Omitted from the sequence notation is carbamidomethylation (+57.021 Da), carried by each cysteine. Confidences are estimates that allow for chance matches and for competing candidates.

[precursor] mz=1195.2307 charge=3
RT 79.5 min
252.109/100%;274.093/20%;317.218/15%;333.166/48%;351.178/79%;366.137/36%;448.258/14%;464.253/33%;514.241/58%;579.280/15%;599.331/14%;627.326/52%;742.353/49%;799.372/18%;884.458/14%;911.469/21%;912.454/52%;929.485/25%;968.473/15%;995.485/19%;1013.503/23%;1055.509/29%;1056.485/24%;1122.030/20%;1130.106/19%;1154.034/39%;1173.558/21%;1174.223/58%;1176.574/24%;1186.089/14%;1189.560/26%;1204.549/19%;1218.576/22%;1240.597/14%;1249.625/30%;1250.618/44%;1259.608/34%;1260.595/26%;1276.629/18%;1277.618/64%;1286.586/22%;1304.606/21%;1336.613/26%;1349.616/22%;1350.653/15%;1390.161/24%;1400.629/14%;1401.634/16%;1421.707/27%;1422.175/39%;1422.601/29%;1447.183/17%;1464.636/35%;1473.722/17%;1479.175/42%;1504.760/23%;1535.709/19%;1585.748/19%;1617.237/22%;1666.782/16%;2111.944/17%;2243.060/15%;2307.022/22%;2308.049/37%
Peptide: HNVYIN(+0.98)GITYTPVSSTNEKDMYSFLEDM(+15.99)GLK, firm, 99%
Modified residues: deamidation on N6 and oxidation on M28; Monoisotopic mass: 3582.6535 Da; Precursor mass error: +4.7 ppm; Cleavages seen: 19 of 30; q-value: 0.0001; Species: Homo sapiens; Observed mass: 3582.670 Da; Order not fixed by the main ion series: H1-N2, P12-V13, S14-K19, F24-E26, G29-K31
Ions assigned:
b2: 252.11
y3: 317.22
b3-H2O: 333.17
b3: 351.18
y4: 464.25
b4: 514.24
y5: 579.28
a5: 599.33
b5: 627.33
b6: 742.35
b7: 799.37
a8: 884.46
b8: 912.45
y8: 968.47
b9-H2O: 995.49
b9: 1013.50
y9: 1055.51
y20-CH4SO++: 1122.03
y20++: 1154.03
b10: 1176.57
precursor-NH3+++: 1189.56
y21++: 1204.55
y10: 1218.58
a11: 1249.63
a11 iso1: 1250.62
b11-H2O: 1259.61
b11-NH3: 1260.60
b11: 1277.62
y23-CH4SO++: 1304.61
y23++: 1336.61
y11: 1349.62
y26-CH4SO++: 1447.18
y12: 1464.64
b13: 1473.72
y26++: 1479.18
y27++: 1535.71
y28++: 1617.24
y29++: 1666.78
y20-CH4SO: 2243.06
y20: 2307.02

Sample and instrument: The biological material was derived from Homo sapiens. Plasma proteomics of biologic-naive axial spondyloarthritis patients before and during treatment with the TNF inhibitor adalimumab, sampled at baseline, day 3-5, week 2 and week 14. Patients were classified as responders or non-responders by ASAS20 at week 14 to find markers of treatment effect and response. Recorded for this sample: material: depleted plasma; treatment: adalimumab; clinical group: axial spondyloarthritis, non-responder. Digestion protease: trypsin. The peptides were measured on Q Exactive HF.